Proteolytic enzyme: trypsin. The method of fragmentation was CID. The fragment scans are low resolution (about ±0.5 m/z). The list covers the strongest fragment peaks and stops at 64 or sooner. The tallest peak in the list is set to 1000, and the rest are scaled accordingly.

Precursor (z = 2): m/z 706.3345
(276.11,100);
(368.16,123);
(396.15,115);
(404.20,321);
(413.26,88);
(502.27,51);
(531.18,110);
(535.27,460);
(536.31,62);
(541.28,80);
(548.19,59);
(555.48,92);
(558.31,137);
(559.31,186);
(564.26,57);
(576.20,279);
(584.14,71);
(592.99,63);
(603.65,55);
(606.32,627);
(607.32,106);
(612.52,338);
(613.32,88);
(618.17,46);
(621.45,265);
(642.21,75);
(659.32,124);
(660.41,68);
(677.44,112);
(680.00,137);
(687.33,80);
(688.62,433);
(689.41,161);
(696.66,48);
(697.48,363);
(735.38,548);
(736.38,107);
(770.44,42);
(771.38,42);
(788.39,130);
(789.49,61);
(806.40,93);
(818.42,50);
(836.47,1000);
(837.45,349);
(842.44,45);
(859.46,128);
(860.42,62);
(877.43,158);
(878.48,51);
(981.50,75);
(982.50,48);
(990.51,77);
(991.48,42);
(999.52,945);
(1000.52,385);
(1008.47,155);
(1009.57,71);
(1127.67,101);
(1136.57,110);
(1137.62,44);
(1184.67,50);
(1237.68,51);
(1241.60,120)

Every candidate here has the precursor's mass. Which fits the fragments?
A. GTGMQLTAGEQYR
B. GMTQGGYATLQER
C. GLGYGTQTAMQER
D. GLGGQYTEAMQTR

D

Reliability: 0.99
Peak annotations:
276.11	y2
404.20	y3
535.27	y4
606.32	y5
735.38	y6
368.16	y6++
836.47	y7
999.52	y8
1127.67	y9
564.26	y9++
1184.67	y10
592.99	y10++
1241.60	y11
621.45	y11++
413.26	b5
576.20	b6
677.44	b7
806.40	b8
877.43	b9
1008.47	b10
1136.57	b11
1237.68	b12
818.42	y7-H2O
981.50	y8-H2O
555.48	y9-H2O++
396.15	b5-NH3
558.31	b6-H2O
559.31	b6-NH3
659.32	b7-H2O
788.39	b8-H2O
859.46	b9-H2O
990.51	b10-H2O
697.48	precursor-H2O++
536.31	y4 13C
607.32	y5 13C
736.38	y6 13C
837.45	y7 13C
878.48	b9 13C
1000.52	y8 13C
1009.57	b10 13C
1137.62	b11 13C